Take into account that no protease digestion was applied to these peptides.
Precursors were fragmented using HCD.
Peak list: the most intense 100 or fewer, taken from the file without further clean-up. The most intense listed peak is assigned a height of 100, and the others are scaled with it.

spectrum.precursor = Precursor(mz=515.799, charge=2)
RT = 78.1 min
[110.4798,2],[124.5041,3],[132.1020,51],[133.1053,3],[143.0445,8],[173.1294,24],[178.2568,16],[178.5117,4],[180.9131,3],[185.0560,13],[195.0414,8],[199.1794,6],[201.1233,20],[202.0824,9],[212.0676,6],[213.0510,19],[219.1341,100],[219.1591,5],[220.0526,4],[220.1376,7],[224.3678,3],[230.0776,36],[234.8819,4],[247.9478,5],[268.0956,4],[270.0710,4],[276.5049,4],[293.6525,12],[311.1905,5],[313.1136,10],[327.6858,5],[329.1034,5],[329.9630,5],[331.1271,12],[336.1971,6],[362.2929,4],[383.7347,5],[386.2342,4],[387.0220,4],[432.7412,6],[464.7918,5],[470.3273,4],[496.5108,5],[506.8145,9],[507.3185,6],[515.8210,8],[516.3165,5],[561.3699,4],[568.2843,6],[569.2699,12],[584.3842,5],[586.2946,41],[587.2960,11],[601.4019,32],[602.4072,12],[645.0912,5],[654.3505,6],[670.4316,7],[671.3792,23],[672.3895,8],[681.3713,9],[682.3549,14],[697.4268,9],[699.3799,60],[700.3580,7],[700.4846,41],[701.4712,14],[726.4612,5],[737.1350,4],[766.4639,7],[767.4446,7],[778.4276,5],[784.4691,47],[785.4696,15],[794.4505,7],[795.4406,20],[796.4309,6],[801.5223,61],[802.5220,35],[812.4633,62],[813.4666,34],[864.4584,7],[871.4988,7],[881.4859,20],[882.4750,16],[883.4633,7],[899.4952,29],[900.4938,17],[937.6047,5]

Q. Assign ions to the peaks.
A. 132.10 = y1, 219.13 = y2, 601.40 = y5, 801.52 = y7, 230.08 = b2, 331.13 = b3, 586.29 = b5, 293.65 = b5++, 699.38 = b6, 812.46 = b7, 899.50 = b8, 201.12 = y2-H2O, 212.07 = b2-H2O, 213.05 = b2-NH3, 313.11 = b3-H2O, 568.28 = b5-H2O, 569.27 = b5-NH3, 681.37 = b6-H2O, 682.35 = b6-NH3, 794.45 = b7-H2O, 795.44 = b7-NH3, 881.49 = b8-H2O, 882.48 = b8-NH3, 202.08 = a2, 784.47 = a7, 871.50 = a8, 133.11 = y1 isotope, 220.14 = y2 isotope, 587.30 = b5 isotope, 602.41 = y5 isotope, 785.47 = a7 isotope, 802.52 = y7 isotope, 813.47 = b7 isotope, 900.49 = b8 isotope

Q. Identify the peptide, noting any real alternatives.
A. DNTVRIISL
Confidence: 99%

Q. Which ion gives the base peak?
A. m/z 219.1341 corresponds to y2, i.e. the last 2 residues (SL), charge 1+.